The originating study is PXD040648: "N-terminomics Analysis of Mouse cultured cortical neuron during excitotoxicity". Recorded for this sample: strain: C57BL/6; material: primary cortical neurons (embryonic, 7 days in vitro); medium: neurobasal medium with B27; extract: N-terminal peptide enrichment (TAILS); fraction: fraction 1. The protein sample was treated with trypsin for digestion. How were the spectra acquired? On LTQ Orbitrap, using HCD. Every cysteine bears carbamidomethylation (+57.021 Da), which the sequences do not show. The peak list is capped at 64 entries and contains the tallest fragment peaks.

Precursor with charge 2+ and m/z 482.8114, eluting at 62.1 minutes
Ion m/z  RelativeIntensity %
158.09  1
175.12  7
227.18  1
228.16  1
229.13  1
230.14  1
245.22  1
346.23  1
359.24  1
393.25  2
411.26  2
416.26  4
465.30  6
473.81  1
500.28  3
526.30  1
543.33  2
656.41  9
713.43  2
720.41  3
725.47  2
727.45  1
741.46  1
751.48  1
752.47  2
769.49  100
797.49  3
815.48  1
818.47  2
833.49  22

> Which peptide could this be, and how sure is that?
[Dimethyl:2H(4)]-VLLTM[Oxidation]IAR (strong)

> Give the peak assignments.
{"y7-64": 769.49, "y7": 833.49, "y6-64": 656.41, "y1": 175.12, "y6": 720.41, "y5-64": 543.33, "b2": 245.22, "y7-18": 815.48, "y3": 359.24, "y2-17": 229.13, "p-18^2+": 473.81, "y1-17": 158.09}